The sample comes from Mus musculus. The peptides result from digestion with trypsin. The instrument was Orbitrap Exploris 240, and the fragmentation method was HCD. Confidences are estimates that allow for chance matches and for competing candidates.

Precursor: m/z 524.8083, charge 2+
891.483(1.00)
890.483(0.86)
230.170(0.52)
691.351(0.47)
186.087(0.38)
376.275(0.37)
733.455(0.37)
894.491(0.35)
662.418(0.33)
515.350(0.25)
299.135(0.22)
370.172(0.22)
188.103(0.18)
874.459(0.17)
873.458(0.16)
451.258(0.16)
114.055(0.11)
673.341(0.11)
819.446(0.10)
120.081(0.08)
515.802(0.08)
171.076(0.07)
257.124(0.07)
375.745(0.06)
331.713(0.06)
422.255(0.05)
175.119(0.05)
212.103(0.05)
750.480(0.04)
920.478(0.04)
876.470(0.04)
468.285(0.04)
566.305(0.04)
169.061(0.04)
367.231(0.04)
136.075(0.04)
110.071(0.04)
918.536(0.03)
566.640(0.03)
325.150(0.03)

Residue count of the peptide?
Residue count: 7.

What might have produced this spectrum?
(ac)-AGQAFRK(tmt)
Match confidence: very high, 99%

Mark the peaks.
114.06 b1, 120.08 F immonium, 171.08 b2, 230.17 whole tag, 257.12 int. GQA, 299.14 b3, 367.23 y4-NH3^2, 370.17 b4, 375.75 y4^2, 376.28 y1, 468.29 y6^2, 515.35 y2-NH3, 515.80 precursor-H2O^2, 662.42 y3-NH3, 673.34 b6, 733.46 y4-NH3, 750.48 y4, 918.54 y6-NH3